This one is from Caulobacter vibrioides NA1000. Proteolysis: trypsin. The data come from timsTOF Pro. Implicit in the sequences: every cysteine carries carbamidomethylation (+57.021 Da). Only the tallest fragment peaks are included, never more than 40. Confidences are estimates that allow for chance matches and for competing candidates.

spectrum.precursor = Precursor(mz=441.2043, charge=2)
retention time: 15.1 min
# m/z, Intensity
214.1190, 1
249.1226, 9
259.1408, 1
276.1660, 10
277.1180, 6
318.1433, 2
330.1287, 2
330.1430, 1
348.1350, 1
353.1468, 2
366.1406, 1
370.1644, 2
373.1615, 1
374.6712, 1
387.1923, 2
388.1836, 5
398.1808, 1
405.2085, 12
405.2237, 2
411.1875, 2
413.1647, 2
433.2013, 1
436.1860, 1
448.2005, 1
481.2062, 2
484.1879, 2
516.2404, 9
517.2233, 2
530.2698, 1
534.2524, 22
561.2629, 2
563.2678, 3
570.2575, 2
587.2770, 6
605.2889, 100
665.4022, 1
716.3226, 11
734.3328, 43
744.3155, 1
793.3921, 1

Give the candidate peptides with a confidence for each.
FEAEETR (0.99)

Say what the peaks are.
  249.1226 a2
  259.1408 y2-NH3
  276.1660 y2
  277.1180 b2
  330.1287 internal EAE
  330.1430 b3-H2O
  388.1836 y3-NH3
  405.2085 y3
  516.2404 y4-H2O
  517.2233 y4-NH3
  534.2524 y4
  587.2770 y5-H2O
  605.2889 y5
  716.3226 y6-H2O
  734.3328 y6

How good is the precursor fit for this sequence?
The theoretical value, m/z 441.2036, yields a relative error of +1.6 ppm.